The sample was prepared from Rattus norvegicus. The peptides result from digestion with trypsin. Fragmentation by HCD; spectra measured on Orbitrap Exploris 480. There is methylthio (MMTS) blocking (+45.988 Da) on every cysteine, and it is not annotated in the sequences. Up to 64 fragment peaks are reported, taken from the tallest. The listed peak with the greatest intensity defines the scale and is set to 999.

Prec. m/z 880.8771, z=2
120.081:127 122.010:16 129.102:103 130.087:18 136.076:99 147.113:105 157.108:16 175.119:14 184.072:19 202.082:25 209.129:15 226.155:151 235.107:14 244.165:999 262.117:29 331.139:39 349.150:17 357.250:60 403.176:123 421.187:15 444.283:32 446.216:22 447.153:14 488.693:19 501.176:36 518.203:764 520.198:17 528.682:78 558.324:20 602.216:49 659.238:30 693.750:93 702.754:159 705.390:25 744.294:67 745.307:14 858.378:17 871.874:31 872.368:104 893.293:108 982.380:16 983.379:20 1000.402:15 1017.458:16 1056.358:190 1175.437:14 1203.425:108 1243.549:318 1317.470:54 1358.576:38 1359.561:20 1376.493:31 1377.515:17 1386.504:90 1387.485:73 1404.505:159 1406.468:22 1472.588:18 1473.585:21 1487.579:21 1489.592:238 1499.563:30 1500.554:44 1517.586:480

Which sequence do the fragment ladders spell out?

The precursor at m/z 880.8771, charge 2+, has a neutral mass of 1759.740 Da.

y fragments, read from the C-terminus, starting with one water and one proton (19.018):
y1 147.113: +128.095 = K
y2 244.165: +97.052 = P
y3 357.250: +113.085 = L/I
y4 444.283: +87.033 = S
y5 558.324: +114.041 = N
y6 705.390: +147.066 = F
y8 1017.458: +312.068 = possibly C(+45.99) + Y
y10 1243.549: +226.091 = possibly E + P
y11 1358.576: +115.027 = D
Step from the last y ion to MH+: 402.17 = a gap, not read here

From the N-terminus, the b series, with one proton (1.007) as its origin:
b 403.176: +402.169 = a gap, not read here
b 518.203: +115.027 = D
b 744.294: +226.091 = possibly E + P
b 893.293: +148.999 = C(+45.99)
b 1056.358: +163.065 = Y
b 1203.425: +147.067 = F
b 1317.470: +114.045 = N
b 1404.505: +87.035 = S
b 1517.586: +113.081 = L/I
Spacing between the final b ion and MH+ minus water: 225.15 = possibly K + P

Sequence with mass gaps: [402.169]D[226.091]CYFNSLPK. Any L could be I.

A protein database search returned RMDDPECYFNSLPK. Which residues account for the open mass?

Gap 402.169 -> RMD (402.169)
Gap 226.091 -> PE (226.095)
Calculated mass 1759.737 Da; observed 1759.740 Da.

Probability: 99%
Fragment matches: y1 at 147.113; y2 at 244.165; y3 at 357.250; y4 at 444.283; y5 at 558.324; y6 at 705.390; y8 at 1017.458; y10 at 1243.549; y11 at 1358.576; b3 at 403.176; b4 at 518.203; b6 at 744.294; b7 at 893.293; b7 2+ at 447.153; b8 at 1056.358; b8 2+ at 528.682; b9 at 1203.425; b9 2+ at 602.216; b10 at 1317.470; b10 2+ at 659.238; b11 at 1404.505; b11 2+ at 702.754; b12 at 1517.586; y1-H2O at 129.102; y1-NH3 at 130.087; y2-H2O at 226.155; b4-NH3 at 501.176; b11-NH3 at 1387.485; b11-H2O 2+ at 693.750; b12-H2O at 1499.563; b12-NH3 at 1500.554; a9 at 1175.437; a12 at 1489.592; prec-H2O 2+ at 871.874; prec-NH3 2+ at 872.368; int(NS-H2O) at 184.072; int(NS) at 202.082; int(FN) at 262.117; int(FNS-H2O) at 331.139; int(FNS) at 349.150; imm F at 120.081; imm Y at 136.076